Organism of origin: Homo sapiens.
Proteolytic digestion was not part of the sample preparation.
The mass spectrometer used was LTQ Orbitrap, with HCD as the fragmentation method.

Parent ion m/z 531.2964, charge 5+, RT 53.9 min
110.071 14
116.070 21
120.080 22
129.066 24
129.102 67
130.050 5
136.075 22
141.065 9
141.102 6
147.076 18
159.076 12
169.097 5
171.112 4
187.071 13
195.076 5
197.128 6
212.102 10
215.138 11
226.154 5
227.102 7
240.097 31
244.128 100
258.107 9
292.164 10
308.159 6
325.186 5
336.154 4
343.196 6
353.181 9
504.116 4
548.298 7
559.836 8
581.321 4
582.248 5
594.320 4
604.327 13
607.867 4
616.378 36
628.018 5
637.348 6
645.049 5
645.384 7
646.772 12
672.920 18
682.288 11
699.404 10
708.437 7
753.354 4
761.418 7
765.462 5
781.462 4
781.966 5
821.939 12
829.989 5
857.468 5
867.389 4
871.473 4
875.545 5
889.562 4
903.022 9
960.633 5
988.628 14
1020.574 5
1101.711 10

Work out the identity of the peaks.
{"147.076": "y1", "244.128": "y2", "343.196": "y3", "559.836": "y9²⁺", "616.378": "y10²⁺", "672.920": "y11²⁺", "708.437": "y12²⁺", "765.462": "y13²⁺", "903.022": "y15²⁺", "645.049": "y16³⁺", "699.404": "y17³⁺", "761.418": "y19³⁺", "258.107": "b2", "129.066": "y1-H2O", "130.050": "y1-NH3", "227.102": "y2-NH3", "325.186": "y3-H2O", "607.867": "y10-NH3²⁺", "240.097": "b2-H2O", "353.181": "b3-H2O", "159.076": "internal GE-CO", "171.112": "internal LG", "187.071": "internal GE", "197.128": "internal VP", "292.164": "internal YK", "120.080": "F immonium", "136.075": "Y immonium", "645.384": "y16³⁺ M+1"}

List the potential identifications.
EQLGEYKFQNALLVRYTKKVPQ, 99%

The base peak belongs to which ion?
The ion y2 gives the peak at m/z 244.128; it corresponds to the last 2 residues (PQ), charge 1+.

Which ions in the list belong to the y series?
y1, y2, y3, y9, y10, y11, y12, y13, y15, y16, y17 and y19.

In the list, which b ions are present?
b2.